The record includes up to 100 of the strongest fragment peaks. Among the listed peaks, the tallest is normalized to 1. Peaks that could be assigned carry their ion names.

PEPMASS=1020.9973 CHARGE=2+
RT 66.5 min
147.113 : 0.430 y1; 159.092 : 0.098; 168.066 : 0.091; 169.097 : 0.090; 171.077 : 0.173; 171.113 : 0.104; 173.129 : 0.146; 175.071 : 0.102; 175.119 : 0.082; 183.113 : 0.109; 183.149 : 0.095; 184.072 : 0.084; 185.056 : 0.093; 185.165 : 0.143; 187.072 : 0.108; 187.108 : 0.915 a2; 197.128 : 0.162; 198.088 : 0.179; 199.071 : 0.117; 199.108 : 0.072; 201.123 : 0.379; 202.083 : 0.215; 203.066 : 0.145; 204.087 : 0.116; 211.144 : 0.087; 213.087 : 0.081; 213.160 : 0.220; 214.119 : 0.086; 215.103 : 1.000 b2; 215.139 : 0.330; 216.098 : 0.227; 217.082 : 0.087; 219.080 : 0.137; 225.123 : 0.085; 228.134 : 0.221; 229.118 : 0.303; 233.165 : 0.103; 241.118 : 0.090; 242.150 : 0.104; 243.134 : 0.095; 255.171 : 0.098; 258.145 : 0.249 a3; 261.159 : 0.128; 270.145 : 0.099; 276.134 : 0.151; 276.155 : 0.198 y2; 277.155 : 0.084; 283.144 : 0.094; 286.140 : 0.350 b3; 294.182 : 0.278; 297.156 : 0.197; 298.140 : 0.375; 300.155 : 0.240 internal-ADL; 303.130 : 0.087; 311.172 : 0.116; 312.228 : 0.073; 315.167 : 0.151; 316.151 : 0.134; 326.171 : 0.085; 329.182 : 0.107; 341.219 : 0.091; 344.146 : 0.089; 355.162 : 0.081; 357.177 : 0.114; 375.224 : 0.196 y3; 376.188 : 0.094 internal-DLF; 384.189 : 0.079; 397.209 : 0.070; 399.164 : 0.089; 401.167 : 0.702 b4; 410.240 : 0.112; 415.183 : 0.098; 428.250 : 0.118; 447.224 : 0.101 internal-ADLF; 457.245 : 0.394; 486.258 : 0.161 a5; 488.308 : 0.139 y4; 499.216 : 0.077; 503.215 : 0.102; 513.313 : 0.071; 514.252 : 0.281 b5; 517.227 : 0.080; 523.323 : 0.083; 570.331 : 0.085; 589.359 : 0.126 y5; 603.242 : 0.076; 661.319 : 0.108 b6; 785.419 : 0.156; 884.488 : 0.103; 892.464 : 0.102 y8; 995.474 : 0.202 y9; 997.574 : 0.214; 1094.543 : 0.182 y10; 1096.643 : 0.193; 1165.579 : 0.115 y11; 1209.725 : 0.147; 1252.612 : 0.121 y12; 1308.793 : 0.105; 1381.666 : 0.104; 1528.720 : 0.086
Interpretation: DVADLFQSAVCSSETLVEK
Est. probability: 99%
Other possibilities: none close
Mods: none
Monoisotopic mass: 2039.9721 Da
Bonds covered: 15 of 18
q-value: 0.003
Residues whose order the peaks leave open: D1-V2, S12-E14

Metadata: The peptides come from proteins digested with trypsin. The spectra come from Q Exactive, and fragmentation was by HCD.